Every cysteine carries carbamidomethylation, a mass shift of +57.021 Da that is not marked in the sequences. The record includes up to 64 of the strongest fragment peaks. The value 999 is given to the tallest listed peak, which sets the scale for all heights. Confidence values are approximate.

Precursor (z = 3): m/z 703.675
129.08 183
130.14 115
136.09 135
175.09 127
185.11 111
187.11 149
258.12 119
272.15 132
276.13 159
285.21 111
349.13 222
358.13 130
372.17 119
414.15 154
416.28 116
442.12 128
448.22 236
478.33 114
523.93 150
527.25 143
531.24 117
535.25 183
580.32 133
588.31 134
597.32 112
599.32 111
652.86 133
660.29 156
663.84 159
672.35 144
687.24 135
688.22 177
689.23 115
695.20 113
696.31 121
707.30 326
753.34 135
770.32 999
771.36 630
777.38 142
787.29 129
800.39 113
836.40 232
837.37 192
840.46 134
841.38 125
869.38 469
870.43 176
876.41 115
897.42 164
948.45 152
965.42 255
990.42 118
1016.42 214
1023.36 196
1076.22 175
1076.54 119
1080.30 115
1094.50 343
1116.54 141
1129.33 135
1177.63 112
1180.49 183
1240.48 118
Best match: RQELQDVFQEEGDSVTTK
Confidence in the match: 99%
Molecular formula: C88H141N25O35
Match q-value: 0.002
Specificity: one end was not made by the enzyme
Interpreted peaks: 349.13 [y3 +TTK], 175.09 [y3++], 448.22 [y4 +V], 535.25 [y5 +S], 707.30 [y7 +GD], 836.40 [y8 +E], 965.42 [y9 +E], 1240.48 [y11 +FQ], 285.21 [b2 +RQ], 414.15 [b3 +E], 527.25 [b4 +L], 770.32 [b6 +QD], 869.38 [b7 +V], 1016.42 [b8 +F], 753.34 [b6-NH3], 129.08 [a1 or y1-H2O], 771.36 [b6 13C], 870.43 [b7 13C]

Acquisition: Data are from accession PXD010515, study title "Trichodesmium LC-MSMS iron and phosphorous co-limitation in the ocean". Derived from Trichodesmium erythraeum IMS101. The sample: strain: IMS101. Digestion protease: trypsin. The mass spectrometer used for acquisition was Orbitrap Fusion. MS2 resolution: low (0.5 m/z tolerance).